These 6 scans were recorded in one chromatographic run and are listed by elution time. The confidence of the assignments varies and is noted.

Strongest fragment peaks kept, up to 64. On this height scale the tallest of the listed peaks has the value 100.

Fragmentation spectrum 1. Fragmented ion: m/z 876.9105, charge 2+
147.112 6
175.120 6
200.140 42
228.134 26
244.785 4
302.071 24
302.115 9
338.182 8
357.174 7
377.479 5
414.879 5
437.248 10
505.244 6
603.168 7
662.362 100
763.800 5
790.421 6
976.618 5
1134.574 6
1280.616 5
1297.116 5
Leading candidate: NIENM[Oxidation]DDLQPGAVYR via the M+2 peak
Assignment confidence: high
Other contenders: none
Interpreted peaks:
  175.12 y1
  200.14 a2
  228.13 b2
  338.18 y2
  357.17 b3
  437.25 y3
  662.36 y6
  790.42 y7
  1280.62 y11

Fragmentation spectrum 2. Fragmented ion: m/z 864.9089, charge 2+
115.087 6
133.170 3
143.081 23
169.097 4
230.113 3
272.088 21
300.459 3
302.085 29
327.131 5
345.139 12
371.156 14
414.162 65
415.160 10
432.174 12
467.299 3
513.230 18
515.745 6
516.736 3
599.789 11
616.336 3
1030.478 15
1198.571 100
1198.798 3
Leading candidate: [Carbamyl]-VSDSVPAPSDDAEQLR
Assignment confidence: low
Other contenders: none
Interpreted peaks:
  115.09 a1
  143.08 b1
  169.10 internal PA
  230.11 b2
  327.13 b3-H2O
  345.14 b3
  371.16 internal APSD
  414.16 b4-H2O
  432.17 b4
  513.23 b5-H2O
  515.75 y9(2+)
  599.79 y11(2+)
  616.34 y5
  1030.48 y9
  1198.57 y11

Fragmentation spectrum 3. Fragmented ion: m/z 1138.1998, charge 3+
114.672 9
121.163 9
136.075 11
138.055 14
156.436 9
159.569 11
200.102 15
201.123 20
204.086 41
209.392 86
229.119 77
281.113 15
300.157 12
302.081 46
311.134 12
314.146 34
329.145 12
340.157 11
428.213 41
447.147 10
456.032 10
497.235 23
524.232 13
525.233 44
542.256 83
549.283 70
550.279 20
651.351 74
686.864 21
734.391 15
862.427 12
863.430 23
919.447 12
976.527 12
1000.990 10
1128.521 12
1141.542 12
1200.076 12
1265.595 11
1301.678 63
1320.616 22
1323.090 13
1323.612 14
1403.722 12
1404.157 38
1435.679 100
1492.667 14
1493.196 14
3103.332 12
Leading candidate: VEAQNPQDM[Oxidation]TGETGTLGYMAPEVLEGKPYNR via the M+1 peak
Assignment confidence: low
Other contenders: VEAQNPQDMTGETGTLGYM[Oxidation]APEVLEGKPYNR via the M+1 peak (very low)
The peaks do not settle the modification site.
Interpreted peaks (best match):
  136.08 imm. Y
  200.10 internal AQ
  201.12 a2
  229.12 b2
  300.16 b3
  311.13 internal EAQ-H2O
  314.15 internal AQN
  329.15 internal EAQ
  428.21 b4
  525.23 b5-NH3
  542.26 b5
  549.28 y4
  651.35 y11(2+)
  686.86 y12(2+)
  734.39 y6
  862.43 y15(2+)
  863.43 y7
  976.53 y8
  1141.54 y21(2+)
  1265.60 y23(2+)
  1301.68 y11
  1323.09 y24(2+)
  1435.68 y26(2+)
  1492.67 y27(2+)

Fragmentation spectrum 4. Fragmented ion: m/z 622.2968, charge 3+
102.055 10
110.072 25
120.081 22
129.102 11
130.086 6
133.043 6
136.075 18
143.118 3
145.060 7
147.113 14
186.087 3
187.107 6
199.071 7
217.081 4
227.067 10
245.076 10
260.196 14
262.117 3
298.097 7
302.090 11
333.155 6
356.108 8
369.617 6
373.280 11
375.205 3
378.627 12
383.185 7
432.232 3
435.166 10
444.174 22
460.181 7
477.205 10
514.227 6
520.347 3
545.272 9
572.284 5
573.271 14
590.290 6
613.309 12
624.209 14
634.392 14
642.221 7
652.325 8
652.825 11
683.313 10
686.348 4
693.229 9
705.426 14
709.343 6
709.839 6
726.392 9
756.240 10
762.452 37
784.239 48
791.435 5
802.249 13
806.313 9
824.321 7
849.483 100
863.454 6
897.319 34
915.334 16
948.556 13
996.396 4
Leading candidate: EDEMHC[Carbamidomethyl]LVSGANFLLK via the M+2 peak
Assignment confidence: high
Other contenders: none
Interpreted peaks:
  102.06 a1
  110.07 imm. H
  120.08 imm. F
  129.10 y1-H2O
  130.09 y1-NH3
  133.04 imm. C(cam)
  145.06 internal SG
  147.11 y1
  186.09 internal AN
  187.11 internal VS
  217.08 a2
  227.07 b2-H2O
  245.08 b2
  260.20 y2
  262.12 internal NF
  298.10 internal HC[Carbamidomethyl]
  333.16 internal ANF
  356.11 b3-H2O
  373.28 y3
  375.21 internal NFL
  520.35 y4
  624.21 b5-H2O
  634.39 y5
  642.22 b5
  705.43 y6
  762.45 y7
  784.24 b6-H2O
  802.25 b6
  849.48 y8
  897.32 b7-H2O
  915.33 b7
  948.56 y9
  996.40 b8-H2O

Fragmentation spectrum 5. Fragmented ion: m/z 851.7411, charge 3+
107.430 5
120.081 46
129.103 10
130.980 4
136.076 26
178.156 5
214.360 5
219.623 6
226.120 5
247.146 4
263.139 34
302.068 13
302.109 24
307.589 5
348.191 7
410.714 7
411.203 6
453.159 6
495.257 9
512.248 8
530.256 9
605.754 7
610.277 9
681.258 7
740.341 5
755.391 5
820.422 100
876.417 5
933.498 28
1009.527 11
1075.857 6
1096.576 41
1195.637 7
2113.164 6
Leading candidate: EGNKTPMSSYDFVYLPIDFSNK via the M+1 peak
Assignment confidence: fairly high
Other contenders: none
Interpreted peaks:
  120.08 imm. F
  129.10 y1-H2O
  136.08 imm. Y
  247.15 internal FV
  263.14 internal VY
  348.19 y3
  410.71 y7(2+)
  411.20 b4-H2O
  453.16 internal SSYD
  495.26 y4
  512.25 b5-H2O
  530.26 b5
  605.75 b11(2+)
  610.28 y5
  681.26 internal PMSSYD
  740.34 b7-H2O
  820.42 y7
  933.50 y8
  1096.58 y9
  1195.64 y10

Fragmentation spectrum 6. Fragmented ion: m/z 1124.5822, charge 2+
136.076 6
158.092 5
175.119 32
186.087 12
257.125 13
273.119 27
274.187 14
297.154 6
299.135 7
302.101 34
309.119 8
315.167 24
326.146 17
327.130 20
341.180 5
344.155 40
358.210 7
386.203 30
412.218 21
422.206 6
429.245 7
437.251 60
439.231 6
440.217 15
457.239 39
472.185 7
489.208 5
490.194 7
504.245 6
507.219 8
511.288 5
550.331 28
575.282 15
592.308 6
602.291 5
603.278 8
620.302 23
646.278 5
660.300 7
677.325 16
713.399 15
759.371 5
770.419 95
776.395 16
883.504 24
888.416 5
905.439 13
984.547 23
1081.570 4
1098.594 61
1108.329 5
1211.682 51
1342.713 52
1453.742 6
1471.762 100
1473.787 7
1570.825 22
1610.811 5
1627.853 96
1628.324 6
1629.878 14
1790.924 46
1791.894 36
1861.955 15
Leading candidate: LSNAAYGVEMLNTIGYIYVR via the M+1 peak
Assignment confidence: high
Other contenders: none
Interpreted peaks:
  136.08 imm. Y
  158.09 y1-NH3
  175.12 y1
  186.09 internal NA
  257.13 internal NAA
  273.12 internal SNA
  274.19 y2
  297.15 b3-H2O
  315.17 b3
  344.16 internal SNAA
  358.21 a4
  386.20 b4
  429.25 a5
  437.25 y3
  439.23 b5-H2O
  440.22 b5-NH3
  457.24 b5
  550.33 y4
  592.31 a6
  602.29 b6-H2O
  603.28 b6-NH3
  620.30 b6
  660.30 b7-NH3
  677.33 b7
  713.40 y5
  759.37 b8-NH3
  770.42 y6
  776.40 b8
  883.50 y7
  888.42 b9-NH3
  905.44 b9
  984.55 y8
  1081.57 y9-NH3
  1098.59 y9
  1211.68 y10
  1342.71 y11
  1453.74 y12-H2O
  1471.76 y12
  1570.83 y13
  1610.81 y14-NH3
  1627.85 y14
  1790.92 y15
  1861.96 y16

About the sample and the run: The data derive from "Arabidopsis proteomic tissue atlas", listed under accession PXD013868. The sample was prepared from Arabidopsis thaliana. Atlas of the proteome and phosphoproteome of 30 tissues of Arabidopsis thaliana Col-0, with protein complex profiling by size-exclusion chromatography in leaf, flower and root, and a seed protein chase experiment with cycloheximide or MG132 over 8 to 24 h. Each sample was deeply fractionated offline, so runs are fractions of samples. The sample: strain: Columbia-0; genotype: wild type. Digestion enzyme: trypsin. Acquired on Q Exactive HF with HCD.